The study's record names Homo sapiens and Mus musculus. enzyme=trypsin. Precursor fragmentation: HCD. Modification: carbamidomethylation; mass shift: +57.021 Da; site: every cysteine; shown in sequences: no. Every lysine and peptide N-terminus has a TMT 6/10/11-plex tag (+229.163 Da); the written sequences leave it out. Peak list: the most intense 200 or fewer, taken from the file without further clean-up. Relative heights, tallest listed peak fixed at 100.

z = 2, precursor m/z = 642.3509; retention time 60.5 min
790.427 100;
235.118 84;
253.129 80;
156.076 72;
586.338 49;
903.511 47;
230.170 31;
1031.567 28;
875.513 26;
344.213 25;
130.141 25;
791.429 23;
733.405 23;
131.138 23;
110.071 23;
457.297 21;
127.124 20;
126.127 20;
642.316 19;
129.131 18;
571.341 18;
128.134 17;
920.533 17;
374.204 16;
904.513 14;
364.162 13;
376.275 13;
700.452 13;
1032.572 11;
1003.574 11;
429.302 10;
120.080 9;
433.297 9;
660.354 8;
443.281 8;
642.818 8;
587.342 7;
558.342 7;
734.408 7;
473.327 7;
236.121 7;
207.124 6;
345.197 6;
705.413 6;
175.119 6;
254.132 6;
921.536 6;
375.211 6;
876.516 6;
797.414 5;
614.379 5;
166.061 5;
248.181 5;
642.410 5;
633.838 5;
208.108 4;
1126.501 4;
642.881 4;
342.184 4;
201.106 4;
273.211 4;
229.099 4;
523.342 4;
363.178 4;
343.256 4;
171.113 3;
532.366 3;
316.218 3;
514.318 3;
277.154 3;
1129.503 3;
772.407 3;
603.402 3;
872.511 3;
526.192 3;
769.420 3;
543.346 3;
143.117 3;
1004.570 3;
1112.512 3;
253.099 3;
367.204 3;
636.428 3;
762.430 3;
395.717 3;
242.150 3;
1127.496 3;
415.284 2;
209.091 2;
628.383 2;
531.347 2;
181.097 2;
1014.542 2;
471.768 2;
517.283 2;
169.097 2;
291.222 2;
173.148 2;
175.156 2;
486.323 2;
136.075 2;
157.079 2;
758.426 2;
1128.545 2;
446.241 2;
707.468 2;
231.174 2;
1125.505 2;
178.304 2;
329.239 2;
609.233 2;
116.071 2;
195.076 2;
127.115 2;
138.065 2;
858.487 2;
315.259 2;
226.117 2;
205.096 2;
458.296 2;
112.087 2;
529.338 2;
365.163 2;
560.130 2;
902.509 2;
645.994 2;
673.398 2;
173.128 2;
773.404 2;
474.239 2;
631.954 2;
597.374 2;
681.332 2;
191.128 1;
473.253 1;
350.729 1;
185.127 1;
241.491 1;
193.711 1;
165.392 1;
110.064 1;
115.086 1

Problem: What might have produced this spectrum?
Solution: NLEFGLQPH
Match probability: 99%

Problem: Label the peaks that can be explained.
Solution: 110.071 is immonium H, 120.080 is immonium F, 126.127 is reporter, 127.124 is reporter, 128.134 is reporter, 129.131 is reporter, 130.141 is reporter, 131.138 is reporter, 138.065 is y1-H2O, 143.117 is internal GL-CO, 156.076 is y1, 157.079 is y1 isotope, 171.113 is internal GL, 205.096 is internal FG, 226.117 is internal QP, 230.170 is cleaved tag, 231.174 is cleaved tag isotope, 235.118 is y2-H2O, 236.121 is y2-H2O isotope, 242.150 is internal LQ, 253.129 is y2, 254.132 is y2 isotope, 316.218 is a1, 344.213 is b1, 363.178 is y3-H2O, 364.162 is y3-NH3, 365.163 is y3-NH3 isotope, 429.302 is a2, 446.241 is internal FGLQ, 457.297 is b2, 458.296 is b2 isotope, 558.342 is a3, 586.338 is b3, 587.342 is b3 isotope, 633.838 is precursor-NH3++, 681.332 is y6-NH3, 705.413 is a4, 733.405 is b4, 734.408 is b4 isotope, 762.430 is a5, 790.427 is b5, 791.429 is b5 isotope, 875.513 is a6, 876.516 is a6 isotope, 903.511 is b6, 904.513 is b6 isotope, 1003.574 is a7, 1004.570 is a7 isotope, 1014.542 is b7-NH3, 1031.567 is b7, 1032.572 is b7 isotope

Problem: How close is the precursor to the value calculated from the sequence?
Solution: With a calculated m/z of 642.3509, the error comes to 0.0 ppm.

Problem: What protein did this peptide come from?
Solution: G/T mismatch-specific thymine DNA glycosylase (TDG, Q13569, Homo sapiens), residues 249 to 257 (not unique: other genes encoding it, 1).

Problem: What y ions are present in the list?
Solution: y1 and y2.